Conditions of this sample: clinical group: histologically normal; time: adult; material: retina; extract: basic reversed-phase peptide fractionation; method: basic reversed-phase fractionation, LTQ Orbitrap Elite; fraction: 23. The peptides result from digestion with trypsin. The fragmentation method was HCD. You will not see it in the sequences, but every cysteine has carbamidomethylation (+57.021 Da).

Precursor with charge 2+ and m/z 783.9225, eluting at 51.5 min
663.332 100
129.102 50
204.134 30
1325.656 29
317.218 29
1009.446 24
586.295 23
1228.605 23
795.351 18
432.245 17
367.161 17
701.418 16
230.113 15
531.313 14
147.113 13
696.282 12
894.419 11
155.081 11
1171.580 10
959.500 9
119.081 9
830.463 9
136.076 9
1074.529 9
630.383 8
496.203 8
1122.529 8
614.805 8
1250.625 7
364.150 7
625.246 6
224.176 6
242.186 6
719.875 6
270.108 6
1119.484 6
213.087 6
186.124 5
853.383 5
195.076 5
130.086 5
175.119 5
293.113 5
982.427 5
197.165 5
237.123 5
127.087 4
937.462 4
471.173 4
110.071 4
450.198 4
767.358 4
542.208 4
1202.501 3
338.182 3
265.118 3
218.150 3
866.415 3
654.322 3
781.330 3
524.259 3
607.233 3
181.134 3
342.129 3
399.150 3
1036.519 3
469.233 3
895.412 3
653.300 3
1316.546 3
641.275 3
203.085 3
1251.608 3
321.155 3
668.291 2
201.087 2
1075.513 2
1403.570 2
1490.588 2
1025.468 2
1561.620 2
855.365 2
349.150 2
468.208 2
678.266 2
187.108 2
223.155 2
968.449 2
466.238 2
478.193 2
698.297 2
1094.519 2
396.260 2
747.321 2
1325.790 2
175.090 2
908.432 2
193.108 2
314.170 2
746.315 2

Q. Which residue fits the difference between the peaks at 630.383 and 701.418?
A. A difference of 71.035 is observed; it matches alanine (A), residue mass 71.037.

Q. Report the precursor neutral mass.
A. Neutral mass: 1565.830 Da; formula: (m/z − 1.00728) × 2.

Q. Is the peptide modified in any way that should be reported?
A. None.

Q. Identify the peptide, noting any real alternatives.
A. KLPGPDEEAVVDLGK
Est. probability: 99%

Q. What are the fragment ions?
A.
ion	m/z
int PG-CO	127.087
y1-H2O	129.102
y1-NH3	130.086
y1	147.113
int PG	155.081
y2-H2O	186.124
y2-NH3	187.108
int EA	201.087
y2	204.134
int PD	213.087
b2-H2O	224.176
b2	242.186
int GPD	270.108
int VVD	314.170
y3	317.218
int PDE	342.129
int PGPD	367.161
b4	396.260
int GPDE	399.150
y4	432.245
b9++	469.233
int PDEE	471.173
int PGPDE	496.203
y5	531.313
int PDEEA	542.208
y11++	586.295
y12++	614.805
int PGPDEE	625.246
y6	630.383
int PDEEAV	641.275
y13-H2O++	654.322
y13++	663.332
y7	701.418
y14++	719.875
y8	830.463
b9	937.462
y9	959.500
y10	1074.529
y11	1171.580
y12	1228.605
b12	1250.625
y13	1325.656

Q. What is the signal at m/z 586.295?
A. The m/z 586.295 peak is y11++, meaning the last 11 residues (PDEEAVVDLGK), charge 2+.